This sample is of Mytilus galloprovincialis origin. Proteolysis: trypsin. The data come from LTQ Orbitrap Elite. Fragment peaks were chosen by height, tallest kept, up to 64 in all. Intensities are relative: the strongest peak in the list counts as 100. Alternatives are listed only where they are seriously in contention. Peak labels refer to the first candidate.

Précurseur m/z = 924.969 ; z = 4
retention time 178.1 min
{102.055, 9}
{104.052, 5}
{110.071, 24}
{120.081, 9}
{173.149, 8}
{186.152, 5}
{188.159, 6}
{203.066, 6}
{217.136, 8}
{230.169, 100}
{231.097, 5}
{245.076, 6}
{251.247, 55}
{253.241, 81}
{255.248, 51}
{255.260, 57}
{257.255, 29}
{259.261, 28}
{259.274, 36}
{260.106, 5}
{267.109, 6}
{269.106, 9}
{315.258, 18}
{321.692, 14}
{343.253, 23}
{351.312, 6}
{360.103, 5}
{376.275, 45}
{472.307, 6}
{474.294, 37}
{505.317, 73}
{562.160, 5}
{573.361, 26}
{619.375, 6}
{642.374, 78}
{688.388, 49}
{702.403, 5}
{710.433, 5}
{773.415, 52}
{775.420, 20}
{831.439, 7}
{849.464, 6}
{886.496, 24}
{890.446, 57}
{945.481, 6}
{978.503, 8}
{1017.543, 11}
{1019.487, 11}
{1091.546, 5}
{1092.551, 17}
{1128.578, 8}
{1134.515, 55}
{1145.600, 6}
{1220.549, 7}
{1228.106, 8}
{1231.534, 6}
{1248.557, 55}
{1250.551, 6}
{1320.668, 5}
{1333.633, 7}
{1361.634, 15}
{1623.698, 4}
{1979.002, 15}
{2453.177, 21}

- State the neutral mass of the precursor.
  Result 3695.847 Da; calc: (m/z − 1.00728) × 4.

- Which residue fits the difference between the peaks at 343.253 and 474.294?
  Gap: 131.041 | Match: methionine (M) | Residue mass: 131.040

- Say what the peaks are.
  102.055 imm(E); 104.052 imm(M); 110.071 imm(H); 120.081 imm(F); 203.066 internal DS; 230.169 cleaved tag; 231.097 internal TE; 245.076 internal DE; 260.106 internal QM; 267.109 internal HE; 269.106 internal MH; 315.258 a1; 321.692 y3^2+; 343.253 b1; 360.103 internal DED; 376.275 y1; 472.307 internal NK[TMT6plex]; 474.294 b2; 505.317 y2; 573.361 b3; 619.375 internal FNK[TMT6plex]; 642.374 y3; 688.388 b4; 773.415 y4; 775.420 b5; 886.496 y5; 890.446 b6; 1017.543 y6; 1019.487 b7; 1128.578 y7-17; 1134.515 b8; 1145.600 y7; 1231.534 b9-17; 1248.557 b9; 1361.634 b10; 2453.177 b17

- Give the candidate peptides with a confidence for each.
  [TMT6plex]-IMVDSDEDNIFNK[TMT6plex]TEENVQMIMHEK[TMT6plex] (confidence 99%)

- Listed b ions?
  b1, b2, b3, b4, b5, b6, b7, b8, b9, b10 and b17.